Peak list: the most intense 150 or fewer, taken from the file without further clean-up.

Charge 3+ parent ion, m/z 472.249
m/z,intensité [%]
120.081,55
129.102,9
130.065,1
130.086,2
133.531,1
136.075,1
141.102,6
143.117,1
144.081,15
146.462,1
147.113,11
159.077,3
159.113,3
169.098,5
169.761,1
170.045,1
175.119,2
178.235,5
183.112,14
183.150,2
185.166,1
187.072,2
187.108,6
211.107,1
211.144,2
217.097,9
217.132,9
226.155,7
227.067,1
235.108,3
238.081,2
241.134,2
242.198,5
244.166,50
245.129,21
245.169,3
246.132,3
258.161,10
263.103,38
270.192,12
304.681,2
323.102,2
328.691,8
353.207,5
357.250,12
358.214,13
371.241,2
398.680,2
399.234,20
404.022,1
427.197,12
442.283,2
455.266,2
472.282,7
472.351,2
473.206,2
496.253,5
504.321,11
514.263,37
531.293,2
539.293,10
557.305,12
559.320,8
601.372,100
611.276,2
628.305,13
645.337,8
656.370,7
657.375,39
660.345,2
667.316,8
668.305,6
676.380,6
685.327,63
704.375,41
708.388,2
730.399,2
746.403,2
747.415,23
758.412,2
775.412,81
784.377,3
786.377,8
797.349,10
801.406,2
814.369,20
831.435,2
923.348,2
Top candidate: RIEDNGEPFLPK, probability 0.99
Mods: none | Calculated monoisotopic mass: 1413.7252 Da | Matched intensity: 55% | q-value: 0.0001 | From protein: Lymphokine-activated killer T-cell-originated protein kinase (LOC113508814, A0A7E5X5J1) | Protein's organism: Trichoplusia ni | Observed mass: 1413.725 Da
Explained peaks: 120.081 [imm. F]; 129.102 [y1-H2O]; 130.086 [y1-NH3]; 147.113 [y1]; 159.077 [int(GE-CO)]; 183.150 [int(LP-CO)]; 187.072 [int(GE)]; 211.144 [int(LP)]; 217.132 [int(PF-CO)]; 226.155 [y2-H2O]; 242.198 [a2]; 244.166 [y2]; 245.129 [int(PF)]; 245.169 [y2 iso1]; 246.132 [int(PF) iso1]; 270.192 [b2]; 357.250 [y3]; 358.214 [int(PFL)]; 371.241 [a3]; 398.680 [b7-H2O^2+]; 399.234 [b3]; 455.266 [int(PFLP)]; 496.253 [b4-H2O]; 504.321 [y4]; 514.263 [b4]; 601.372 [y5]; 611.276 [b5-NH3]; 628.305 [b5]; 667.316 [b6-H2O]; 668.305 [b6-NH3]; 685.327 [b6]; 786.377 [a7]; 797.349 [b7-NH3]; 814.369 [b7]

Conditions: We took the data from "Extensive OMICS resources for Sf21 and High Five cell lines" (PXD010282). The study's record names Spodoptera frugiperda and Trichoplusia ni. Conditions of this sample: strain: High Five; material: cells; extract: tryptic peptides, high pH reversed-phase prefractionated; method: MaxQuant Andromeda peak list, HCD FTMS. enzyme=trypsin. Charge deconvolution was applied to those fragments whose charge was readable.